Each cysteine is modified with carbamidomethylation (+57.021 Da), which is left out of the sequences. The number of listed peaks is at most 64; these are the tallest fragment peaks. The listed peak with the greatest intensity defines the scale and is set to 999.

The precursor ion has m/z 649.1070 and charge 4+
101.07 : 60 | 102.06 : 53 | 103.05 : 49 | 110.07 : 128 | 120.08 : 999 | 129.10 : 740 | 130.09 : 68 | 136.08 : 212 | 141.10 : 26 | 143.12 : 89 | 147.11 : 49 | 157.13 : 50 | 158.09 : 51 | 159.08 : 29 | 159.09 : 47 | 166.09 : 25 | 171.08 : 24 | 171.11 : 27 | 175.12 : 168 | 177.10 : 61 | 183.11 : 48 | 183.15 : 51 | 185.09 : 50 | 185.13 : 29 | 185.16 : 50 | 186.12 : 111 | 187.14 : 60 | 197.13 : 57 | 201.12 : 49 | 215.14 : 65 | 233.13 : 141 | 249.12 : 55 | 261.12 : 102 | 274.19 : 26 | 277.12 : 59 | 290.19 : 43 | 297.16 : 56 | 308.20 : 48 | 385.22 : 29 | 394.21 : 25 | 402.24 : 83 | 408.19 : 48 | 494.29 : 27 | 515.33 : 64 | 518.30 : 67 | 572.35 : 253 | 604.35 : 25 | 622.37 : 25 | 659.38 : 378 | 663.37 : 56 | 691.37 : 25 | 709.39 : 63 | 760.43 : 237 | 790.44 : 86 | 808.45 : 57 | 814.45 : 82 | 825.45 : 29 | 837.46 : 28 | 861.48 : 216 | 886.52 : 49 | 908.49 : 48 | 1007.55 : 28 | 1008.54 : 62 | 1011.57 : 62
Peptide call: EGKPPISVKFEIPYFTTSGIQVR (firm, 99%)
Elemental formula: C121H189N29O34 | Precursor error: +1.4 ppm | Species: Homo sapiens | Measured neutral mass: 2592.399 Da | Stretches of unproven order: E1-S7, K9-E11, P13-Y14
Interpreted peaks:
101.07 → imm. Q
102.06 → a1+
120.08 → imm. F
136.08 → imm. Y
143.12 → int GI-CO
158.09 → y1-NH3+
159.08 → a2+
171.11 → int GI
175.12 → y1+
183.11 → int IS-H2O
186.12 → int GK
201.12 → int IS
233.13 → int PY-CO
249.12 → int FT
261.12 → int PY
274.19 → y2+
277.12 → int FE
297.16 → b3-H2O+
308.20 → int PPI
385.22 → y3-NH3+
394.21 → b4-H2O+
402.24 → y3+
408.19 → int PYF
494.29 → int PPISV
515.33 → y4+
518.30 → int KFEI
572.35 → y5+
604.35 → b6-H2O+
659.38 → y6+
663.37 → b12++
691.37 → y12++
709.39 → b7+
760.43 → y7+
790.44 → b8-H2O+
808.45 → b8+
861.48 → y8+
908.49 → b16-H2O++
1008.54 → y9+

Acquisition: organism=Homo sapiens. Sample details: material: peripheral blood mononuclear cells; treatment: untreated control; extract: cytoplasmic proteins; method: LC-MS/MS, Q Exactive. Protease for the digest: trypsin. Fragmentation was done with HCD.